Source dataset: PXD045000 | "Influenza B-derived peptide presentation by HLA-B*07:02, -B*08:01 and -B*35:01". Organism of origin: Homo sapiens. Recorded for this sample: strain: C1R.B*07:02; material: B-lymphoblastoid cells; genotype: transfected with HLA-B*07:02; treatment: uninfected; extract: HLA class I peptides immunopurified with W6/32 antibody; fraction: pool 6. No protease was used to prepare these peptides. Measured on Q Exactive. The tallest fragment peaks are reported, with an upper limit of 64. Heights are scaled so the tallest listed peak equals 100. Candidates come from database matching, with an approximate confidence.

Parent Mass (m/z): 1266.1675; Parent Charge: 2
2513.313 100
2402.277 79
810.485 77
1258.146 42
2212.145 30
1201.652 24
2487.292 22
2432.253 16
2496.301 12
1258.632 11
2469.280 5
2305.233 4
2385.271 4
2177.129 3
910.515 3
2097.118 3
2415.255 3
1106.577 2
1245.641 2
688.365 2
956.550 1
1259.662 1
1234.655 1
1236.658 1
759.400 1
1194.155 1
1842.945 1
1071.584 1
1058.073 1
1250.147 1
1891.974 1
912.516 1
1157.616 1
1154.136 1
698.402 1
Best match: EPKQRQSTQTLYVNVAPRDTTV
Est. probability: 90%
Formula: C108H179N33O37
Monoisotopic mass: 2530.3140 Da
Matched intensity: 34%
Cleavages seen: 9 of 21
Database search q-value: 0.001
Source protein: Vascular cell adhesion protein 1 (VCAM1, P19320)
Protein positions: 495-516
Fragment ions: y(6) 688.37; y(7) 759.40; y(10) 1071.58; b(19)++ 1106.58; y(21)++ 1201.65; y(11) 1234.66; b(18) 2097.12; y(19) 2177.13; b(19) 2212.15; y(20) 2305.23; y(21)-NH3 2385.27; y(21) 2402.28